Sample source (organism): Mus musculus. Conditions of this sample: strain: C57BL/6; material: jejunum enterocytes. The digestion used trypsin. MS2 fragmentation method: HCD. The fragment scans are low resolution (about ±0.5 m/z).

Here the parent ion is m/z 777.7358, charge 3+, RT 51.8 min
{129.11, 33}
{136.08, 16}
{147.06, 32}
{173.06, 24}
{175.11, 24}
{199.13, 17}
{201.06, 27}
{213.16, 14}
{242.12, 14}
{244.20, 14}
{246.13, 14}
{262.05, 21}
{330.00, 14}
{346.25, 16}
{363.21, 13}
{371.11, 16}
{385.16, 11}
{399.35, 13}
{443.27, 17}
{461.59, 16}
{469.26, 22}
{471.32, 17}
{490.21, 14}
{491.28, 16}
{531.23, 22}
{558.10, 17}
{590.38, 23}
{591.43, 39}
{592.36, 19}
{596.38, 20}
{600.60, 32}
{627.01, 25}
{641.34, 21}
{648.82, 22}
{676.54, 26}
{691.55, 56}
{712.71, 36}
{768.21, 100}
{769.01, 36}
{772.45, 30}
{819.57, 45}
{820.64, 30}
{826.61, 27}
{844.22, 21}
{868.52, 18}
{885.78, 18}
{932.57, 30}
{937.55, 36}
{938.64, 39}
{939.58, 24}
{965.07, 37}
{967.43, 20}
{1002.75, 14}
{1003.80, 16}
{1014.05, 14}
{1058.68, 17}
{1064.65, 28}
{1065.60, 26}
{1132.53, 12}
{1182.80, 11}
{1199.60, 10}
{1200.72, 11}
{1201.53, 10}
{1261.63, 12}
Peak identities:
ion	m/z
y1	175.11
y2	262.05
y3	363.21
y4	491.28
y4++	246.13
y5	590.38
y6	691.55
y7	819.57
y8	932.57
y10	1132.53
y11	1261.63
y19++	1058.68
b11	1199.60
b11++	600.60
y2-H2O	244.20
b2-NH3	199.13
b8-H2O	868.52
b11-H2O++	591.43
b12-H2O++	627.01
y3-NH3 or y6++	346.25
y7 isotope	820.64
Top hit: QSIADRQSALEAELQTVQTSR
Est. probability: 99%
Lower-ranked matches: n/a
Formula: C95H163N31O37
Precursor mass error: +1.3 ppm
Share of listed intensity explained: 33%
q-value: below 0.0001
Taxon: Mus musculus
Observed mass: 2330.186 Da
Residues whose order the peaks leave open: Q1-S2, I3-L10, A12-E13